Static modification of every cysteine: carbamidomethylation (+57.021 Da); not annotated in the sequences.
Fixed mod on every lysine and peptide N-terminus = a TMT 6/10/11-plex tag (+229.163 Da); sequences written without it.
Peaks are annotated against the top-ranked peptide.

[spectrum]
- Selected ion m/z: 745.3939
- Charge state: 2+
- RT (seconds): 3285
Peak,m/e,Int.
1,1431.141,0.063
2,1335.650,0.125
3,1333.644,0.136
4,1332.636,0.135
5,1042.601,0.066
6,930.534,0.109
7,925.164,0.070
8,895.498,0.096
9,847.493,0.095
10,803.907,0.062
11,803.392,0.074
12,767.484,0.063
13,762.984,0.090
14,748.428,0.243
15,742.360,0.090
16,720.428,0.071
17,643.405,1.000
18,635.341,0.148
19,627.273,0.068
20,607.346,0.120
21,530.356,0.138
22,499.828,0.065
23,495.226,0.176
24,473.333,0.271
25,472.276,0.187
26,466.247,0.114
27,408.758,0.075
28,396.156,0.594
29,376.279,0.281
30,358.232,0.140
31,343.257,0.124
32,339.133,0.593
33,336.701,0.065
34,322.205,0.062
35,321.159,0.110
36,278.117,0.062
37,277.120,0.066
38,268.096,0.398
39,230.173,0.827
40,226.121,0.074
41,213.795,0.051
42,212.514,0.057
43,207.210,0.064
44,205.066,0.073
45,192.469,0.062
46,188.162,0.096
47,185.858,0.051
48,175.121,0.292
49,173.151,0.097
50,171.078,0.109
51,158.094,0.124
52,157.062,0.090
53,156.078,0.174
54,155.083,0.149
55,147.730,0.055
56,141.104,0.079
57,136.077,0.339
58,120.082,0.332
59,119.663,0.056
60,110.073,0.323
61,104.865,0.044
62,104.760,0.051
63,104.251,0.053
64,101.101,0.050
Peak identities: y1 +R (175.121) | y3 +QY (466.247) | y5 +FE (742.360) | b1 +Q (358.232) | b2 +N (472.276) | b3 +Y (635.341) | b4 +L (748.428) | b5 +F (895.498) | y1-NH3 (158.094) | y2-NH3 (321.159) | a3 (607.346) | a4 (720.428) | imm F (120.082) | imm Y (136.077) | cleaved tag (230.173)
Hits:
1. QNYLFEQYR	firm, 99%
Mods: only the fixed ones
Chemical formula: C66[13C]4H101N16[15N]O19
Mass error: +11.3 ppm
Source protein: Cysteine--tRNA ligase, cytoplasmic (Cars1, Q9ER72)
Position in protein: 191-199
Order not fixed by the main ion series: Q7-Y8

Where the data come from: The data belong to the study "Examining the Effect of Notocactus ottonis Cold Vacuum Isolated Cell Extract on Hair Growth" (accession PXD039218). Conditions of this sample: organism: Mus musculus; material: skin; treatment: vehicle (propylene glycol, ethanol, water); time: 1 week; fraction: 4. The digest was prepared with trypsin. Fragment spectra were generated by HCD and measured on Q Exactive.